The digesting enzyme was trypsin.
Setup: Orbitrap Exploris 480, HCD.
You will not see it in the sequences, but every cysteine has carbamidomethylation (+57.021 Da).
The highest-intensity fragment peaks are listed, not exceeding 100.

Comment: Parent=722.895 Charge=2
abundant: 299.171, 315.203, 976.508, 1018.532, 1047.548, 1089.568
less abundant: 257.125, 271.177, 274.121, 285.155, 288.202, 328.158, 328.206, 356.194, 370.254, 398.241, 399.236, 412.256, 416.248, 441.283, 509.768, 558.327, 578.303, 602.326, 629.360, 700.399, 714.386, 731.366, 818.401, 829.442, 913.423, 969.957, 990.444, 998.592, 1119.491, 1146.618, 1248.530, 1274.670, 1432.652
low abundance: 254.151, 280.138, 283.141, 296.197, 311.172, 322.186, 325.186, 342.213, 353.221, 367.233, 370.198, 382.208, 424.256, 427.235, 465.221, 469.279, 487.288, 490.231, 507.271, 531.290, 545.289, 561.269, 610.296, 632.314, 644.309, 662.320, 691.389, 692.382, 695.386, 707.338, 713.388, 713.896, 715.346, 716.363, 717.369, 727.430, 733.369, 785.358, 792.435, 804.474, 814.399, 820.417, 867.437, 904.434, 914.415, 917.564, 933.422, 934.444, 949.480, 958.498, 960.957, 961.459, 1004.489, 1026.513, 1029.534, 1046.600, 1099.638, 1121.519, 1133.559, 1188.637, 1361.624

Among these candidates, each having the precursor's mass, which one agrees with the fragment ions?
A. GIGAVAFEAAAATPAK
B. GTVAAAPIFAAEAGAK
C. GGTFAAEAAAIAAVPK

A, GIGAVAFEAAAATPAK.

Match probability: 0.99
Peak identities:
- 315.20: y3+
- 416.25: y4+
- 487.29: y5+
- 558.33: y6+
- 629.36: y7+
- 700.40: y8+
- 829.44: y9+
- 976.51: y10+
- 1047.55: y11+
- 1146.62: y12+
- 1274.67: y14+
- 299.17: b4+
- 398.24: b5+
- 469.28: b6+
- 958.50: b11+
- 1029.53: b12+
- 271.18: a4+
- 441.28: a6+
- 713.90: parent-H2O++
- 714.39: parent-NH3++
- 285.16: internal AAAA